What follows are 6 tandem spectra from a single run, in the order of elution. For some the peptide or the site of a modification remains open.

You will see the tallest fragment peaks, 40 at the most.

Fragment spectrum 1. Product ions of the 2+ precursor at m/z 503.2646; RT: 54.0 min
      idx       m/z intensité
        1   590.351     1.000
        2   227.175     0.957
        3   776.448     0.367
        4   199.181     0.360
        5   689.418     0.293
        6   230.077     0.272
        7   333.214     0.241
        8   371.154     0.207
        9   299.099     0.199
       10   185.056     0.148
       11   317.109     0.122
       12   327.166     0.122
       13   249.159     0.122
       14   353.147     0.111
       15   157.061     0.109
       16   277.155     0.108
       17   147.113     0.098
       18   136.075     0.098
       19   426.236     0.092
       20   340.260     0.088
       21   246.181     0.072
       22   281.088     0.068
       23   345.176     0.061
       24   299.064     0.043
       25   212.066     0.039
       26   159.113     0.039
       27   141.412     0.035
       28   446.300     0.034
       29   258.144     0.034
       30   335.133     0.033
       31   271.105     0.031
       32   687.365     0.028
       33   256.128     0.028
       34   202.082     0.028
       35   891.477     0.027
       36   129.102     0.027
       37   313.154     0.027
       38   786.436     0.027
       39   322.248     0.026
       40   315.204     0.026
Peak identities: 129.102 -> y1-H2O | 147.113 -> y1 | 202.082 -> a2 | 212.066 -> b2-H2O | 230.077 -> b2 | 246.181 -> y2 | 258.144 -> int. SGL | 299.099 -> b3-H2O | 315.204 -> y3-H2O | 317.109 -> b3 | 333.214 -> y3 | 345.176 -> int. SGLS | 446.300 -> y4 | 590.351 -> y6 | 689.418 -> y7 | 776.448 -> y8 | 891.477 -> y9
Candidate: NN(+0.98)SVSGLSVK
Conf.: 0.90
Close rivals: N(+0.98)NSVSGLSVK (0.10)
Molecular formula: C41H72N12O17 | Intensity explained: 50% | Organism: Homo sapiens

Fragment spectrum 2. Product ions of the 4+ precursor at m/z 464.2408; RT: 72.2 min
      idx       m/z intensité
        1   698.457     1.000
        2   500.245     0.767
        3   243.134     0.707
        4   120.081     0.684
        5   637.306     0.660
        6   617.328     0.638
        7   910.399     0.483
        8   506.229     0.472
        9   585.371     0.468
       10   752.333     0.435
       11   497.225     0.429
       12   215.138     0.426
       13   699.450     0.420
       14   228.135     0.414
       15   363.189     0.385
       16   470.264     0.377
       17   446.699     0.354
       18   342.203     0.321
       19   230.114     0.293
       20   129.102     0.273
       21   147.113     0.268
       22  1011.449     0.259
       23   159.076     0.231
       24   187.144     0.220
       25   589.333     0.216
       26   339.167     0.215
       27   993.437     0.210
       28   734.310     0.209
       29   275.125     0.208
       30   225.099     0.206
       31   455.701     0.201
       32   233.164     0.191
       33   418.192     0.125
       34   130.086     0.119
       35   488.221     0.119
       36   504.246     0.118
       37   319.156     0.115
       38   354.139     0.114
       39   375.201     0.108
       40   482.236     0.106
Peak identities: 120.081 -> imm F | 129.102 -> y1-H2O | 130.086 -> y1-NH3 | 147.113 -> y1 | 159.076 -> int. TG | 215.138 -> a2 | 225.099 -> int. HS | 228.135 -> int. VQ | 243.134 -> b2 | 275.125 -> int. HH | 319.156 -> y5^2 | 342.203 -> b3 | 354.139 -> int. TN(+0.98)H | 363.189 -> y3 | 375.201 -> int. VQF | 418.192 -> y7-H2O^2 | 446.699 -> y8-H2O^2 | 455.701 -> y8^2 | 470.264 -> b4 | 482.236 -> y4-H2O | 497.225 -> y9-H2O^2 | 500.245 -> y4 | 504.246 -> int. EVQF | 506.229 -> y9^2 | 589.333 -> a5 | 617.328 -> b5 | 637.306 -> y5 | 752.333 -> y6 | 910.399 -> y8 | 993.437 -> y9-H2O | 1011.449 -> y9
Candidate: LEVQFIITGTN(+0.98)HHSEK
Conf.: 0.99
Molecular formula: C82H128N22O27 | Intensity explained: 77% | Organism: Homo sapiens

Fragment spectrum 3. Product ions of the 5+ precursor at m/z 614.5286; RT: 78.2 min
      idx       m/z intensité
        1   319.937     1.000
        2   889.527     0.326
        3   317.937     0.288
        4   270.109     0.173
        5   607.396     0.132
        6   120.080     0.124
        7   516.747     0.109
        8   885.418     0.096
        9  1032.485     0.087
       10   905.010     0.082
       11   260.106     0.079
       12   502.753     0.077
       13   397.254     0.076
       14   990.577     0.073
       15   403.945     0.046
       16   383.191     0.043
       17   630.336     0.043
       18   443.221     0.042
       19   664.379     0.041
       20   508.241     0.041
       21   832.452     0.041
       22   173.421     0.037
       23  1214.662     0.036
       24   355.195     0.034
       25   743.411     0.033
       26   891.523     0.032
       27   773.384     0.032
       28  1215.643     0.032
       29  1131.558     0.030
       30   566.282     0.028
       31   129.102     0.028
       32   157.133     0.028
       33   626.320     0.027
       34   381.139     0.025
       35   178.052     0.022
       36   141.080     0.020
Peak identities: 120.080 -> imm F | 129.102 -> y1-H2O | 260.106 -> b2 | 270.109 -> int. PGD | 383.191 -> int. PGDL | 397.254 -> y3 | 443.221 -> b8^2 | 508.241 -> b9-NH3^2 | 516.747 -> b9^2 | 566.282 -> b10^2 | 607.396 -> y5 | 630.336 -> int. PGQPLH | 664.379 -> y12^2 | 885.418 -> b8 | 889.527 -> y8 | 905.010 -> y17^2 | 990.577 -> y9 | 1032.485 -> b9 | 1131.558 -> b10 | 1214.662 -> y11
Candidate: MQTKPNANFVQPGDLVLSHTPGQPLHIK as its M+1 isotope
Conf.: 0.90
Molecular formula: C137H219N39O39S | Intensity explained: 49% | Organism: Homo sapiens

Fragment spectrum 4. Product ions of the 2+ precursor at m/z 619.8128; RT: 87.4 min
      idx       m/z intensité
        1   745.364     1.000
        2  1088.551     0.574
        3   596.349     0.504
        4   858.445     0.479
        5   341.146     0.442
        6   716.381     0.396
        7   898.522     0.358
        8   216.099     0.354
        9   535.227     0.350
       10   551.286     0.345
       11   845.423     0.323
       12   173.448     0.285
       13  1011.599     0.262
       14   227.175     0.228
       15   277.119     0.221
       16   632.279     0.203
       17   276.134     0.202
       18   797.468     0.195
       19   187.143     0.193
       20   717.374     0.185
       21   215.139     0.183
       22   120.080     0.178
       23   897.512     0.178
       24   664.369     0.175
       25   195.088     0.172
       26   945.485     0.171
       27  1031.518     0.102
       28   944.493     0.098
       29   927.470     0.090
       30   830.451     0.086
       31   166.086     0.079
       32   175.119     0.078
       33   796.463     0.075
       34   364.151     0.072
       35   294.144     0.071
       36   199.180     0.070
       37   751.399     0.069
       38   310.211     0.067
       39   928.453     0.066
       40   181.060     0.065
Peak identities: 120.080 -> imm F | 166.086 -> y1 | 195.088 -> b2 | 276.134 -> y2-H2O | 277.119 -> y2-NH3 | 294.144 -> y2 | 341.146 -> int. PQD | 364.151 -> y3-NH3 | 535.227 -> b5 | 551.286 -> int. PQDPL | 632.279 -> b6 | 664.369 -> int. PQDPLL | 745.364 -> b7 | 830.451 -> a8 | 858.445 -> b8 | 927.470 -> b9-H2O | 928.453 -> b9-NH3 | 945.485 -> b9
Candidate: GHPQDPLLSQF
Conf.: 0.99
Molecular formula: C56H83N15O17 | Intensity explained: 48% | Organism: Homo sapiens

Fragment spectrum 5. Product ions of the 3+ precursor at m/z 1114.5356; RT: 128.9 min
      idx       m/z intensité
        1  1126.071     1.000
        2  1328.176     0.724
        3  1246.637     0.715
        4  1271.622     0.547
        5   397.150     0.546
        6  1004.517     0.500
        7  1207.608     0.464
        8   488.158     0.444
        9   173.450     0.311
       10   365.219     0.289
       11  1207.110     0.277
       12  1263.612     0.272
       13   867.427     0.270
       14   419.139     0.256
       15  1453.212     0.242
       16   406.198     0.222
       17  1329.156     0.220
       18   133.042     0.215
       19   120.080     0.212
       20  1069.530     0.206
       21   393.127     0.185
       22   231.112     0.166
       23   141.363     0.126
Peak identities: 120.080 -> imm F | 133.042 -> imm C(cam) | 365.219 -> y3 | 406.198 -> int. YLE | 419.139 -> b3-H2O | 1069.530 -> y18^2 | 1126.071 -> y19^2 | 1207.608 -> y20^2 | 1246.637 -> y11 | 1271.622 -> y21^2 | 1328.176 -> y22^2 | 1453.212 -> y24^2
Candidate: EFC(+57.02)SYLQYLEYLSQN(+0.98)RPPPNAYELFAK
Conf.: 0.35
Close rivals: EFC(+57.02)SYLQYLEYLSQNRPPPN(+0.98)AYELFAK (0.25); EFC(+57.02)SYLQYLEYLSQ(+0.98)NRPPPNAYELFAK (0.15); anything else (0.25)

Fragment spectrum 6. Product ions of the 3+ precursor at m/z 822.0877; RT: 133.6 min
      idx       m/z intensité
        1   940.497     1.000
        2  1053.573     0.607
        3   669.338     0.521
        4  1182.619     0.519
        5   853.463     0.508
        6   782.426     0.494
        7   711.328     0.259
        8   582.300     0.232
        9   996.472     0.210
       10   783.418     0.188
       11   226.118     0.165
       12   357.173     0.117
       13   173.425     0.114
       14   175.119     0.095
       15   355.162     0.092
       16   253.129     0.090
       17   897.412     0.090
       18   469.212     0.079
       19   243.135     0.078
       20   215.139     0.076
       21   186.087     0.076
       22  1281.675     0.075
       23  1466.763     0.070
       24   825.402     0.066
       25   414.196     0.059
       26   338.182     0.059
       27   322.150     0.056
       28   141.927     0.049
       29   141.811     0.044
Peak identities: 175.119 -> y1 | 186.087 -> int. GQ | 215.139 -> a2 | 226.118 -> int. PQ | 243.135 -> b2 | 338.182 -> y2 | 355.162 -> int. PQE | 357.173 -> b3 | 414.196 -> int. GQVE | 582.300 -> b5 | 669.338 -> y5 | 711.328 -> b6 | 782.426 -> y6 | 783.418 -> y14^2 | 853.463 -> y7 | 897.412 -> b7 | 940.497 -> y8 | 996.472 -> b8 | 1053.573 -> y9 | 1182.619 -> y10 | 1281.675 -> y11 | 1466.763 -> y13
Candidate: LENPQEWVGQVEISALSLMYR as its M+2 isotope
Conf.: 0.99
Molecular formula: C110H172N28O34S | Intensity explained: 92% | Organism: Homo sapiens

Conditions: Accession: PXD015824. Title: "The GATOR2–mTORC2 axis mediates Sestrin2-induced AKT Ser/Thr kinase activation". The sample comes from Homo sapiens. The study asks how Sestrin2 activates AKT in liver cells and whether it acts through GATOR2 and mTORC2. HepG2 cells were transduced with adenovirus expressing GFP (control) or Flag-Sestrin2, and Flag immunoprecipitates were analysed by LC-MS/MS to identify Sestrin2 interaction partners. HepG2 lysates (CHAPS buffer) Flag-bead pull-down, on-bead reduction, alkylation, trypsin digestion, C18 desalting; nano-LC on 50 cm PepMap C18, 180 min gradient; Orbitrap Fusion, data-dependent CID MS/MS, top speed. The digesting enzyme was trypsin. Peptides were fragmented with HCD and the spectra were recorded on Orbitrap Fusion.